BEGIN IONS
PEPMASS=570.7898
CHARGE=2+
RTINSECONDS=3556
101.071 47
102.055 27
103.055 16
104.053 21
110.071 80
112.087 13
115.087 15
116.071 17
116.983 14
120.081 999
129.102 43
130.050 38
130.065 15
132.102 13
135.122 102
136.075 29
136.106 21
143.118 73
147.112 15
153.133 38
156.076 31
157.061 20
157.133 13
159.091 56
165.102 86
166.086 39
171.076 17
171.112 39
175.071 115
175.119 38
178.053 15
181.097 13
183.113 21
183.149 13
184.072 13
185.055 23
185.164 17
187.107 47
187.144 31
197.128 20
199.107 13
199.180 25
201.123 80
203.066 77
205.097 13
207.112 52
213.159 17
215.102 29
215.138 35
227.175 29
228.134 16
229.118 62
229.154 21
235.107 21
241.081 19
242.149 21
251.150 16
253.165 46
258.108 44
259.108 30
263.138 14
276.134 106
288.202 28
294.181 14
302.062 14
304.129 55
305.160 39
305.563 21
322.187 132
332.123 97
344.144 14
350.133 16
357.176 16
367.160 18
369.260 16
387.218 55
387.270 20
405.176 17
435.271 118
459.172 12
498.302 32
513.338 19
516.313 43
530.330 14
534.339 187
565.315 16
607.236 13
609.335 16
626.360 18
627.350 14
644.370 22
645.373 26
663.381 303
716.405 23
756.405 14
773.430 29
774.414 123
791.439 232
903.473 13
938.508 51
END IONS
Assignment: DSFQEVLRF, 99%
Mods: none
Chemical formula: C52H77N13O16
Calculated mass: 1139.5611 Da
Precursor mass error: +3.4 ppm
Intensity explained: 65%
Bonds covered: 7 of 8
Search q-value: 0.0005
Organism: Mus musculus
Observed mass: 1139.565 Da
Order not shown by the fragments: D1-S2
Ion assignments:
  166.086 y1
  322.187 y2
  435.271 y3
  534.339 y4
  663.381 y5
  791.439 y6
  938.508 y7
  203.066 b2
  350.133 b3
  607.236 b5
  305.160 y2-NH3
  645.373 y5-H2O
  773.430 y6-H2O
  774.414 y6-NH3
  387.218 y6-H2O++
  185.055 b2-H2O
  332.123 b3-H2O
  175.071 a2
  185.164 int. VL-CO
  201.123 int. EV-CO
  207.112 int. SF-CO
  213.159 int. VL
  229.118 int. EV
  235.107 int. SF
  258.108 int. QE
  276.134 int. FQ
  357.176 int. QEV
  369.260 int. VLR
  405.176 int. FQE
  498.302 int. EVLR
  101.071 immonium Q
  102.055 immonium E
  112.087 immonium R-NH3
  120.081 immonium F

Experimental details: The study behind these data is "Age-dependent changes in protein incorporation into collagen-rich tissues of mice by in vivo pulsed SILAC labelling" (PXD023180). Sample source (organism): Mus musculus. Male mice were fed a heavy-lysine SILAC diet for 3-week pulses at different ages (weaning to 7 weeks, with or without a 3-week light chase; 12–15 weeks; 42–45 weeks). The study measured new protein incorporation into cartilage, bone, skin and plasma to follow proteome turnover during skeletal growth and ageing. Sample conditions: treatment: pulsed SILAC heavy lysine diet. Peptides were produced with trypsin as the protease. Fragmentation used: HCD.